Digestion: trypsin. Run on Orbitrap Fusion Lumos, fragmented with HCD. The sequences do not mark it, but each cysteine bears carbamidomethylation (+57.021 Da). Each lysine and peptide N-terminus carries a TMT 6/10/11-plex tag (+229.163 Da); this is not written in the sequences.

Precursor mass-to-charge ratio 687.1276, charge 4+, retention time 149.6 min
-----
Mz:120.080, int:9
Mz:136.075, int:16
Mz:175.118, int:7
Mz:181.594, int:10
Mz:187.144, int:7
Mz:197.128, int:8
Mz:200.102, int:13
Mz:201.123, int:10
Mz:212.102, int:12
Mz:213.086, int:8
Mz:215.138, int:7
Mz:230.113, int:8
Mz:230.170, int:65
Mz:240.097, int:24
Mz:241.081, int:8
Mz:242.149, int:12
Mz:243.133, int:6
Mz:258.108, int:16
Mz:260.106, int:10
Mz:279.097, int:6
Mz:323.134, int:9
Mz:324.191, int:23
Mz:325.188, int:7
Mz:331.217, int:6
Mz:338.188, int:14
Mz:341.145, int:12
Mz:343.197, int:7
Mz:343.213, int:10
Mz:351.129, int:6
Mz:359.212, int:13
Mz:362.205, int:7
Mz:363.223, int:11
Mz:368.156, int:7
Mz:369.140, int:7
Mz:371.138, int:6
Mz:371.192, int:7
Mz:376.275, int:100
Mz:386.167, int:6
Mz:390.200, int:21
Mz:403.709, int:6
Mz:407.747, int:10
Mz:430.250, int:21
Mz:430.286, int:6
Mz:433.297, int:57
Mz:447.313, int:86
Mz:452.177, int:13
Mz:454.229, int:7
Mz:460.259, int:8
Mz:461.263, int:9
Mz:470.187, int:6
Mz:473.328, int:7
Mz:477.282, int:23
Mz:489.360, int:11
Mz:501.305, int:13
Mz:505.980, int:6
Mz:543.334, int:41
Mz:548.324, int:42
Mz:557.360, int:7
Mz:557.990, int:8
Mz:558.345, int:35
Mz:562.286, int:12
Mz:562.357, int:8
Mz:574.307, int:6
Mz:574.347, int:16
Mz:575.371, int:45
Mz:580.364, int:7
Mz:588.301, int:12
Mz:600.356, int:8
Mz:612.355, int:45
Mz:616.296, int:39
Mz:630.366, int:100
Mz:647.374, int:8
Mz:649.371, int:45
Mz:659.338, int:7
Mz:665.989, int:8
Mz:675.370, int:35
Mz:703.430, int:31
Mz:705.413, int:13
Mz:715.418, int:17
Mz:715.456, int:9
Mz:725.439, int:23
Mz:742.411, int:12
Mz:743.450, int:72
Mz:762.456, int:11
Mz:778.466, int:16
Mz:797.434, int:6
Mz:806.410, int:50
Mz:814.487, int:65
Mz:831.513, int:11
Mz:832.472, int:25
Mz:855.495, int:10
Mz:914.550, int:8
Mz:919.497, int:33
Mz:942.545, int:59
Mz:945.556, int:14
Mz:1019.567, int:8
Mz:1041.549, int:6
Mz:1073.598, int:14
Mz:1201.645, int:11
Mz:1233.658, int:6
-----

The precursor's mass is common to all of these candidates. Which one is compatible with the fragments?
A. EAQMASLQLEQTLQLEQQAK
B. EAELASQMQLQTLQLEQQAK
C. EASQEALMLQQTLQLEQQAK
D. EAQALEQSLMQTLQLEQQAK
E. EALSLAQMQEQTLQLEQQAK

Answer: E

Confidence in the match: 99%
What each peak is: 187.144 is int. TL-CO; 197.128 is int. TL-H2O; 200.102 is int. AQ; 201.123 is int. LS; 212.102 is int. QT-H2O; 215.138 is int. TL; 230.113 is int. QT; 230.170 is tag ion; 240.097 is int. QE-H2O; 242.149 is int. LQ; 243.133 is int. LE; 258.108 is int. QE; 260.106 is int. QM; 325.188 is int. QTL-H2O; 331.217 is a1; 343.197 is int. QTL; 359.212 is b1; 368.156 is int. QEQ-H2O; 371.192 is int. QLE; 376.275 is y1; 386.167 is int. QEQ; 430.250 is b2; 430.286 is y2-NH3; 447.313 is y2; 543.334 is b3; 557.360 is y3-H2O; 558.345 is y3-NH3; 575.371 is y3; 612.355 is b4-H2O; 630.366 is b4; 703.430 is y4; 715.456 is a5; 725.439 is b5-H2O; 743.450 is b5; 814.487 is b6; 832.472 is y5; 914.550 is a7; 942.545 is b7; 945.556 is y6; 1201.645 is b9